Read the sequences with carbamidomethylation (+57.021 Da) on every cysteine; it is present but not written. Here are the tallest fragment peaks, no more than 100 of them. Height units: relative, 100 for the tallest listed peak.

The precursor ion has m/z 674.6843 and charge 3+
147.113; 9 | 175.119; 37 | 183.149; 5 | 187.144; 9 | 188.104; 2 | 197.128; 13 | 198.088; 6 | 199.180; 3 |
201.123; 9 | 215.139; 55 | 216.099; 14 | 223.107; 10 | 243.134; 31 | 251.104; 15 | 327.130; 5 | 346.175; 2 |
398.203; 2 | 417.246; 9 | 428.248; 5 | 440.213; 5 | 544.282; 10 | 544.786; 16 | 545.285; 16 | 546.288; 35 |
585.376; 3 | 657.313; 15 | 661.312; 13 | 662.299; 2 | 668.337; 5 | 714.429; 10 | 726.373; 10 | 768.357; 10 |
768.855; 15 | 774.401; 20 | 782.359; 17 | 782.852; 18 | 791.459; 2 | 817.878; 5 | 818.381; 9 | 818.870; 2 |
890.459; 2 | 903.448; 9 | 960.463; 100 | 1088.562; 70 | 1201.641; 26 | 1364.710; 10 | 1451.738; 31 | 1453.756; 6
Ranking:
1. LENTISYIKGELDELER, 99%
Molecular formula: C88H144N22O32
Error: -0.3 ppm
Explained intensity: 76%
Protein: V-type proton ATPase subunit D (VHA-D, Q9XGM1)
Residues: 182-198
Taxon: Arabidopsis thaliana
Order not fixed by the main ion series: L1-E2, N3-I5, L15-E16
Ion assignments:
  175.12 y1
  188.10 int. NT-CO
  198.09 int. NT-H2O
  201.12 int. IS
  215.14 a2
  216.10 int. NT
  223.11 int. SY-CO
  243.13 b2
  251.10 int. SY
  417.25 y3
  428.25 int. IKGE
  440.21 b4-H2O
  544.79 y9++
  545.29 y9++ M+1
  546.29 y4
  661.31 y5
  726.37 y12++
  774.40 y6
  890.46 y15++
  903.45 y7
  960.46 y8
  1088.56 y9
  1201.64 y10
  1364.71 y11
  1451.74 y12

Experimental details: This sample is of Arabidopsis thaliana origin. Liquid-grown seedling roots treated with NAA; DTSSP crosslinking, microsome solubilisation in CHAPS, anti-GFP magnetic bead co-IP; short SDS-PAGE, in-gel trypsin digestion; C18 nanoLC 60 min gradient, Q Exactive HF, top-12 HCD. Sample details: strain: Col-0; material: roots; treatment: naphthyl acetic acid; dose: 5 µM; time: 3 days after treatment (17 days growth); medium: 0.3x Murashige and Skoog, 1% sucrose, liquid; extract: anti-GFP co-immunoprecipitation of crosslinked microsomes. Proteins were cut into peptides with trypsin.